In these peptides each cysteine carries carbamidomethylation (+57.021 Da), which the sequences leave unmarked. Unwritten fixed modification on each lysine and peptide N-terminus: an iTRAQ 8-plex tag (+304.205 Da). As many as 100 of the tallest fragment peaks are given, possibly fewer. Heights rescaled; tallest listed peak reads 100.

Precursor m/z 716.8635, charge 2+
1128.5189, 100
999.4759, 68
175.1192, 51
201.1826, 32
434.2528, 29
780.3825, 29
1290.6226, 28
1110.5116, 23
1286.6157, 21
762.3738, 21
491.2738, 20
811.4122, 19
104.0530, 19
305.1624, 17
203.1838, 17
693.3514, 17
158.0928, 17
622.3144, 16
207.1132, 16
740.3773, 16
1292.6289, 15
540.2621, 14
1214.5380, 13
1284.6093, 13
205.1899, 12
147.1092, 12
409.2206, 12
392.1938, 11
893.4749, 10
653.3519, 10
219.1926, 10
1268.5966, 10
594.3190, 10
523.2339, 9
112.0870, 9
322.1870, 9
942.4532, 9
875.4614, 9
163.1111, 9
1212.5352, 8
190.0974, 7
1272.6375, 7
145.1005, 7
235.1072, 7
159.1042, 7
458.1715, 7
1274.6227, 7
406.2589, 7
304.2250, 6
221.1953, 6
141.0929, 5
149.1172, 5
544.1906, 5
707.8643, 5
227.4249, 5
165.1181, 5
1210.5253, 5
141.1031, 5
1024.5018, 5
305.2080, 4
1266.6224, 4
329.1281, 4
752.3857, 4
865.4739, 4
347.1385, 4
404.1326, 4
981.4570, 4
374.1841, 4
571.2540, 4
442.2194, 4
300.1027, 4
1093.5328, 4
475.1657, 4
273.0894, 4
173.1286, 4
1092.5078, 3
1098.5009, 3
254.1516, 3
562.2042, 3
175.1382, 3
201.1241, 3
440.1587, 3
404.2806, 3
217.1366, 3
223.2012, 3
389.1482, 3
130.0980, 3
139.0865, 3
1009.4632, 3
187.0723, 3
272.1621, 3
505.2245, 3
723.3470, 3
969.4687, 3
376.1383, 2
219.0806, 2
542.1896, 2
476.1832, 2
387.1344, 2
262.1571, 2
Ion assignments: 175.1192 is y1; 322.1870 is y2; 409.2206 is y3; 540.2621 is y4; 653.3519 is y5; 740.3773 is y6; 811.4122 is y7; 942.4532 is y8; 999.4759 is y9; 434.2528 is b1; 491.2738 is b2; 622.3144 is b3; 693.3514 is b4; 780.3825 is b5; 893.4749 is b6; 1024.5018 is b7; 158.0928 is y1-17; 305.1624 is y2-17; 392.1938 is y3-17; 523.2339 is y4-17; 723.3470 is y6-17; 981.4570 is y9-18; 762.3738 is b5-18; 875.4614 is b6-18; 1093.5328 is b8-18; 406.2589 is a1; 594.3190 is a3; 752.3857 is a5; 865.4739 is a6; 707.8643 is precursor-18(2+); 173.1286 is int. SI-28; 201.1241 is int. SI; 207.1132 is int. SF-28; 219.0806 is int. MS; 235.1072 is int. SF; 254.1516 is int. ASI-18; 272.1621 is int. ASI; 347.1385 is int. GMAS; 104.0530 is M immonium; 112.0870 is R-17 immonium
Possible identities: {"EGMASIMSFR": "99%"}
Modified residues: only the fixed ones | Chemical formula: C54[13C]7H101N16[15N]O18S2 | Bonds covered: 9 of 9 | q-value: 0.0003 | Precursor neutral mass: 1431.712 Da | Order not fixed by the main ion series: none

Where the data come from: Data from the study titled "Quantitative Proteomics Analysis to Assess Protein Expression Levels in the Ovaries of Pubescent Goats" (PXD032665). The biological source of the sample is Capra hircus. Digestion: trypsin. Run on Q Exactive HF.